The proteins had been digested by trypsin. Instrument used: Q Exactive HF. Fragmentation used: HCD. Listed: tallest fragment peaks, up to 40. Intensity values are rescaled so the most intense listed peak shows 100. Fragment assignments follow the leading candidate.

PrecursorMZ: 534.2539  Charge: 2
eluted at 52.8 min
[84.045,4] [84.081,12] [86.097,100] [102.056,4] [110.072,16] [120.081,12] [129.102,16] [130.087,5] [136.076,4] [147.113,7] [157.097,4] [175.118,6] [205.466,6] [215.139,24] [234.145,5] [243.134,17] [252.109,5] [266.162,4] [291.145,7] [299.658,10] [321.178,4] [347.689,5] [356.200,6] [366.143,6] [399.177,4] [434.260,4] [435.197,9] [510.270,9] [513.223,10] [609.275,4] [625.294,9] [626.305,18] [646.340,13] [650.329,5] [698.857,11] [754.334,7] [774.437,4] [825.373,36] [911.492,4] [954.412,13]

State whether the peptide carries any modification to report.
No modification to report.

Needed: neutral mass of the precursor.
1066.493 Da, calculated as (m/z − 1.00728) × 2.

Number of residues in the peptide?
Residues: 9.

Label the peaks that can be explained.
ion	m/z
imm E-H2O	84.045
imm L/I	86.097
imm E	102.056
imm F	120.081
y1	175.118
a2	215.139
b2	243.134
y4	510.270
y5	625.294
y6	754.334
y7	825.373
y8	954.412

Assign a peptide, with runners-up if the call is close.
IEAEDFTSR
Confidence: 99%

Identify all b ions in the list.
b2.